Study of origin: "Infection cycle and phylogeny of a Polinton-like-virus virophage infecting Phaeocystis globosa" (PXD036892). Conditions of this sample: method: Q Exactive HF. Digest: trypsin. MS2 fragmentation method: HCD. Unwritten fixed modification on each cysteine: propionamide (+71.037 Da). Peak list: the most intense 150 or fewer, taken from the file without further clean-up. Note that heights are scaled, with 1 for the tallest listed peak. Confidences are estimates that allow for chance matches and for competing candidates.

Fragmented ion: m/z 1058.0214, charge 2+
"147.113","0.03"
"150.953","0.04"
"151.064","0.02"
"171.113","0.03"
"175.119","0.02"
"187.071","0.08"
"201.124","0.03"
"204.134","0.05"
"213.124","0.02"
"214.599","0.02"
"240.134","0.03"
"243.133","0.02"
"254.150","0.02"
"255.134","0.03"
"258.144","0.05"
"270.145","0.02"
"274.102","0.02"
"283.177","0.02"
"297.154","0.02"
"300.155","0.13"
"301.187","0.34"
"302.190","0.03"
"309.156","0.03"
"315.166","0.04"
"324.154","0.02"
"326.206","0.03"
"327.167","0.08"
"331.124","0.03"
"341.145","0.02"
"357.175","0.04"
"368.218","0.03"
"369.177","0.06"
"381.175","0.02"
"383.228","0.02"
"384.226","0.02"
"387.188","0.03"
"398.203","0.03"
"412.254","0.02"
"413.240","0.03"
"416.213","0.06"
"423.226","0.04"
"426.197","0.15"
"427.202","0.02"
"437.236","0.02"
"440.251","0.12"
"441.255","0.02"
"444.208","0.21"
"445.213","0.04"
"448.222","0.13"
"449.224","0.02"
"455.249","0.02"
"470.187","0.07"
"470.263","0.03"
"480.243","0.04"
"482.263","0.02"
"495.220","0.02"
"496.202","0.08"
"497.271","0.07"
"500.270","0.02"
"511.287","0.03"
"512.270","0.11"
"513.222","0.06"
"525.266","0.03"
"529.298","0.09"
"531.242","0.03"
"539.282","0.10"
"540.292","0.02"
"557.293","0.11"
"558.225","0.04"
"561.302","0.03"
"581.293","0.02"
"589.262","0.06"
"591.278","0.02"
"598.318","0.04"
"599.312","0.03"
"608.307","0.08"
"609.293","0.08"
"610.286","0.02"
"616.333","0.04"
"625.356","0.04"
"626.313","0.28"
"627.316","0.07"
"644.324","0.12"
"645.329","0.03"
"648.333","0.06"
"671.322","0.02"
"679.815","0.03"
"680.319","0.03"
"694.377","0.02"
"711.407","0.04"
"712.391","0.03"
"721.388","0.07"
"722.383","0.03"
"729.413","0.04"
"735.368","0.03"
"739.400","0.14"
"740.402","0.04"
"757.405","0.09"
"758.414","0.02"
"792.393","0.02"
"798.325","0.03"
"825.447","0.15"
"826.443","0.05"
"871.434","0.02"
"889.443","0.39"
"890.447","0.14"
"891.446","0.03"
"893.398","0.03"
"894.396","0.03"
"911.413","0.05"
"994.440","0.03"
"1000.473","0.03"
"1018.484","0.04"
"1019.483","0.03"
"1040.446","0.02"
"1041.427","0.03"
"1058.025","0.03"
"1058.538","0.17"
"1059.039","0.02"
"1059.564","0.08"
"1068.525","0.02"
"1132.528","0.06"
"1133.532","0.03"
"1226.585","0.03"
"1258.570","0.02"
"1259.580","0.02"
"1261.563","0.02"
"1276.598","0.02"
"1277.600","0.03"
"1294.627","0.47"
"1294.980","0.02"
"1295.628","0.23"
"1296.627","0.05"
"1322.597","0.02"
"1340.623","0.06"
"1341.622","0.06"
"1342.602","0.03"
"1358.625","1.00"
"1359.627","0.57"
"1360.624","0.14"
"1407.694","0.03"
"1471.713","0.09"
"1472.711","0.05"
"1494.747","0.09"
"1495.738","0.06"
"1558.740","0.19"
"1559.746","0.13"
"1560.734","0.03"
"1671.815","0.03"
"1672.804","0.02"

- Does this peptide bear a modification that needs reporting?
  Yes. On the peptide: oxidation on M18.

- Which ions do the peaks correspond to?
  147.113 (y1 +K); 204.134 (y2 +G); 301.187 (y3 +P); 448.222 (y4 +M[+15.9949]); 561.302 (y5 +I); 648.333 (y6 +S); 735.368 (y7 +S); 792.393 (y8 +G); 889.443 (y9 +P); 1018.484 (y10 +E); 1132.528 (y11 +N); 1261.563 (y12 +E); 1358.625 (y13 +P); 679.815 (y13(2+)); 1471.713 (y14 +L); 1558.740 (y15 +S); 1671.815 (y16 +I); 258.144 (b3 +SGL); 315.166 (b4 +G); 444.208 (b5 +E); 557.293 (b6 +I); 644.324 (b7 +S); 757.405 (b8 +L); 1226.585 (b12); 283.177 (y3-18); 384.226 (y4-64); 825.447 (y9-64); 871.434 (y9-18); 1000.473 (y10-18); 1068.525 (y11-64); 1294.627 (y13-64); 1340.623 (y13-18); 1494.747 (y15-64); 240.134 (b3-18); 297.154 (b4-18); 426.197 (b5-18); 539.282 (b6-18); 626.313 (b7-18); 739.400 (b8-18); 416.213 (a5); 529.298 (a6); 616.333 (a7); 729.413 (a8); 171.113 (int(GL)); 187.071 (int(GE)); 201.124 (int(IS)); 243.133 (int(EI)); 300.155 (int(LGE)); 341.145 (int(PEN)); 357.175 (int(GLGE)); 387.188 (int(GEIS)); 413.240 (int(LGEI)); 445.213 (int(SIM[+15.9949]P)); 470.187 (int(PENE)); 589.262 (int(PGSSIM[+15.9949])); 302.190 (y3+i); 427.202 (b5-18+i); 449.224 (y4+i); 627.316 (b7-18+i); 645.329 (b7+i); 680.319 (y13(2+)+i); 740.402 (b8-18+i); 758.414 (b8+i); 826.443 (y9-64+i); 890.447 (y9+i); 891.446 (y9+2i); 1019.483 (y10+i); 1133.532 (y11+i); 1295.628 (y13-64+i); 1296.627 (y13-64+2i); 1341.622 (y13-18+i); 1359.627 (y13+i); 1360.624 (y13+2i); 1472.711 (y14+i); 1495.738 (y15-64+i); 1559.746 (y15+i); 1672.804 (y16+i)

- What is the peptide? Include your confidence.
  SGLGEISLPENEPGSSIM[+15.9949]PGK 99%

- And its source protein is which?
  fumarate hydratase (PANT1444_LOCUS7463, A0A7S0HHY4, Phaeocystis antarctica), residues 333 to 353.